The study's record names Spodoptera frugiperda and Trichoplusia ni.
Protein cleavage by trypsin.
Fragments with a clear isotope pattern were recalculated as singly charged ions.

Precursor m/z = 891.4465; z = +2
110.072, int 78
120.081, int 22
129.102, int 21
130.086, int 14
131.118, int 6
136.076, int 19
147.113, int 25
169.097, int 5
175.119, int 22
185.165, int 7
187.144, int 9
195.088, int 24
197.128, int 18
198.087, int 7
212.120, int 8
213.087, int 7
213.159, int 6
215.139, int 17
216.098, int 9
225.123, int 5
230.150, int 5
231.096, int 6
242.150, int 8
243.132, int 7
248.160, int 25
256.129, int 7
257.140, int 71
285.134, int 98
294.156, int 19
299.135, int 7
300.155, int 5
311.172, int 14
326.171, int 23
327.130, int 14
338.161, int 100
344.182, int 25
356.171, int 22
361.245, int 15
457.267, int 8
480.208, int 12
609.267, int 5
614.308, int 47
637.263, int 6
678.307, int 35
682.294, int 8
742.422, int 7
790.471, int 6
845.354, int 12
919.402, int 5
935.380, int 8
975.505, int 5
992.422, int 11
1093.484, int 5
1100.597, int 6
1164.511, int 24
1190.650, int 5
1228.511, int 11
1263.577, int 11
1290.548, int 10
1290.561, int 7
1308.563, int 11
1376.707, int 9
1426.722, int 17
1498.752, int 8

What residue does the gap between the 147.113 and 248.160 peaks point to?
Delta = 101.047; match: threonine (T) (residue mass 101.048).

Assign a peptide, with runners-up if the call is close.
HFAPNDYFTNTILTK
Certainty: firm, 99%
Alternative assignments: none found

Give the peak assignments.
110.072: Imm-H
120.081: Imm-F
129.102: y1-H2O
130.086: y1-NH3
136.076: Imm-Y
147.113: y1
169.097: int. AP
187.144: int. TI-CO
197.128: int. TI-H2O
198.087: int. TN-H2O
215.139: int. TI
216.098: int. TN
230.150: y2-H2O
248.160: y2
257.140: a2
285.134: b2
327.130: int. PND
338.161: b3-H2O
356.171: b3
361.245: y3
637.263: int. PNDYF
682.294: b6
790.471: y7
845.354: b7
992.422: b8
1100.597: y9
1290.548: b11-H2O
1308.563: b11
1426.722: y12